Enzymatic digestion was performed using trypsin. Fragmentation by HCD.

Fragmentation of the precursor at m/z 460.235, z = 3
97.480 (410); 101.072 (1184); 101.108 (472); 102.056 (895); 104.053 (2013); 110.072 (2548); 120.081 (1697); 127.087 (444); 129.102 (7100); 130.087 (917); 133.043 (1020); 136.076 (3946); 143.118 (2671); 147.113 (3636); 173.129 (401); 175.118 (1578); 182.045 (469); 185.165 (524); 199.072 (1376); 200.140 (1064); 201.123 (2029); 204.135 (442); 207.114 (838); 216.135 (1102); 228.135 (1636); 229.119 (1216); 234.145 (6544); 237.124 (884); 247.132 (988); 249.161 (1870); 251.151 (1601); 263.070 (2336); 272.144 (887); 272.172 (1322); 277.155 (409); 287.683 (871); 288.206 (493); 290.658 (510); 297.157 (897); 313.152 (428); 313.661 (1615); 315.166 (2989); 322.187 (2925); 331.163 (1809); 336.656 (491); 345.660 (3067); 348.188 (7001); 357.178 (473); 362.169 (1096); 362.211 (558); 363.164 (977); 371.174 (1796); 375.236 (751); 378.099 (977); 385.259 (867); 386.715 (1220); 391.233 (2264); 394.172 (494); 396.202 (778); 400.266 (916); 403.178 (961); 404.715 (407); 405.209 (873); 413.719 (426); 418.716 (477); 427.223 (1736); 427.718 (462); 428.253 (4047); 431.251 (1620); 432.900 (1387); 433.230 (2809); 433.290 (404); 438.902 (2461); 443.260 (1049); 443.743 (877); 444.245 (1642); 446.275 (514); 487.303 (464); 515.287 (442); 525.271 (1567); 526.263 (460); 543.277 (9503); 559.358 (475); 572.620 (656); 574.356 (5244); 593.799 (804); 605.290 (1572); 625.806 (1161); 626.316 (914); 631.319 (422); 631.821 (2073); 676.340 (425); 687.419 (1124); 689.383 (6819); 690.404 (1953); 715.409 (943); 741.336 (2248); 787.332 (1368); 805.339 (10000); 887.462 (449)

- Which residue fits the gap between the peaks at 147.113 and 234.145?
  Subtraction gives 87.032, which matches the residue mass of serine (S) (87.032).

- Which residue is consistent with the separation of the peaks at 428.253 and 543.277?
  The spacing comes out at 115.024. That corresponds to aspartate (D), residue mass 115.027.

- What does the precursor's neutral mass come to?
  1377.683 Da, the result of (m/z minus 1.00728) times 3.

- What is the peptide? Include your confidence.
  KADLDM[Oxidation]DLLNSK
ID confidence: 99%

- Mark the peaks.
  101.108 [a1]; 104.053 [immonium M]; 129.102 [y1-18]; 130.087 [y1-17]; 147.113 [y1]; 200.140 [b2]; 201.123 [internal-DL-28]; 216.135 [y2-18]; 228.135 [internal-LN]; 229.119 [internal-DL]; 234.145 [y2]; 263.070 [internal-DM[Oxidation]]; 272.144 [b5(2+)]; 287.683 [y5(2+)]; 297.157 [b3-18]; 315.166 [b3]; 331.163 [y3-17]; 336.656 [b6-18(2+)]; 345.660 [b6(2+)]; 348.188 [y3]; 378.099 [internal-DM[Oxidation]D]; 386.715 [y7-64(2+)]; 394.172 [b7-18(2+)]; 403.178 [b7(2+)]; 418.716 [y7(2+)]; 428.253 [b4]; 438.902 [precursor-64(3+)]; 443.260 [y4-18]; 444.245 [y4-17]; 515.287 [a5]; 525.271 [b5-18]; 543.277 [b5]; 574.356 [y5]; 593.799 [y11-64(2+)]; 625.806 [y11(2+)]; 626.316 [b6-64]; 689.383 [y6]; 787.332 [b7-18]; 805.339 [b7]